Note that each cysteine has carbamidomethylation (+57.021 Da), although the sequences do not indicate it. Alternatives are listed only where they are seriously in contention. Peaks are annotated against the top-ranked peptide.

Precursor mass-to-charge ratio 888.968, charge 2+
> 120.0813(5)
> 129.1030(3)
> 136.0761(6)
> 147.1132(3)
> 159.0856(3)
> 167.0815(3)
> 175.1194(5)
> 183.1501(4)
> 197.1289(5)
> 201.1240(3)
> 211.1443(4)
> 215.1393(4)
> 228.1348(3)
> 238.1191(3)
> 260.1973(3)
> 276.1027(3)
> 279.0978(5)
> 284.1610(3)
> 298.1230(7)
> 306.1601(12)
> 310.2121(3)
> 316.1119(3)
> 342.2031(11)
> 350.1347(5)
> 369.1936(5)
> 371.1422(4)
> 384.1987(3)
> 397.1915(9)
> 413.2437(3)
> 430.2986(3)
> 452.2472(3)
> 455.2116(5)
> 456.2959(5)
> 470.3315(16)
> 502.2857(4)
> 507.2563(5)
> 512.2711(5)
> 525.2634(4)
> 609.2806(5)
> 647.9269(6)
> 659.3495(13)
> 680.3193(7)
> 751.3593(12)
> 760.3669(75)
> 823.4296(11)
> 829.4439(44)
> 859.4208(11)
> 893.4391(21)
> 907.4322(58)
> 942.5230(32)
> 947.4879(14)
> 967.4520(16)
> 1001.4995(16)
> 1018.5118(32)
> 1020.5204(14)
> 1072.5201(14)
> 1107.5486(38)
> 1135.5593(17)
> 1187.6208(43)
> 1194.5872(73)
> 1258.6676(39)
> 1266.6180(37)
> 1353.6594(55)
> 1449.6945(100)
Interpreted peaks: y13 (1449.6945); y6 (760.3669); y10 (1194.5872); y7 (907.4322); y9 (1107.5486); y8 (1020.5204); y2 (306.1601); y1 (175.1194); imm F (120.0813); int. PLED (455.2116); b2-H2O (197.1289); int. LP (211.1443); int. LP-CO (183.1501); b2 (215.1393); b3-H2O (310.2121); int. SL (201.1240)
Best hit: LTLPSASSLFPLEDMR
Conf.: 99%
PTMs: none
Theoretical neutral mass: 1775.9128 Da
Bonds covered: 9 of 15
Source protein: Sec16 Sec23-binding domain protein (BN1205_013130, B6KQW9)
Position in protein: 1348-1363

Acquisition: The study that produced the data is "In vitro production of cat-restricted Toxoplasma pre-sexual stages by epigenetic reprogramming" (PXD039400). The study covers Homo sapiens and Toxoplasma gondii RH. Experimental condition: strain: RH AP2XII-1 mAID / AP2XI-2 mAID; material: infected human foreskin fibroblast cells; genotype: AP2XII-1 and AP2XI-2 conditional double knockdown (auxin-inducible degron); treatment: indole-3-acetic acid (AP2 depletion); time: 48 h; medium: DMEM with 10% fetal bovine serum. Enzyme: trypsin. Acquired on Q Exactive HF.